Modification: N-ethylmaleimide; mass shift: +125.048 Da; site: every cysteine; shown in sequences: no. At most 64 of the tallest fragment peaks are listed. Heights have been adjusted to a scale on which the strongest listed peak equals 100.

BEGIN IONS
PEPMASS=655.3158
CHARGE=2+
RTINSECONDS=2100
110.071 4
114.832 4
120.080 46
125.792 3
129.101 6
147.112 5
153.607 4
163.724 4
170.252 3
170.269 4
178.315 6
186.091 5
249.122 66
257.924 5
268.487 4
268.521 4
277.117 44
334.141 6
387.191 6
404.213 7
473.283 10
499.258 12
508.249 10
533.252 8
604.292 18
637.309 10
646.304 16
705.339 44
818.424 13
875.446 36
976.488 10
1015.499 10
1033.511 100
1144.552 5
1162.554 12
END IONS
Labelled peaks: 120.080: imm(F), 129.101: y(1)-H2O, 147.112: y(1), 249.122: a(2), 277.117: b(2), 334.141: b(3), 404.213: y(3), 508.249: y(10)-H2O++, 533.252: y(4), 604.292: y(5), 646.304: precursor-H2O++, 705.339: y(6), 818.424: y(7), 875.446: y(8), 976.488: y(9), 1015.499: y(10)-H2O, 1033.511: y(10), 1144.552: y(11)-H2O, 1162.554: y(11)
ID: FEGTGLTAEQEK
Certainty: 99%
Mods: none; Chemical formula: C56H88N14O22; Theoretical neutral mass: 1308.6198 Da; Error: -2.1 ppm; Explained intensity: 84%; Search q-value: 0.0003; Precursor neutral mass: 1308.617 Da; Residues whose order the peaks leave open: Q10-E11

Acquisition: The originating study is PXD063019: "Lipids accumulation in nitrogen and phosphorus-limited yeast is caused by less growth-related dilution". Species listed for the study: Yarrowia lipolytica and Rhodotorula toruloides. Proteolysis was carried out with trypsin. Tandem mass spectra were obtained by HCD.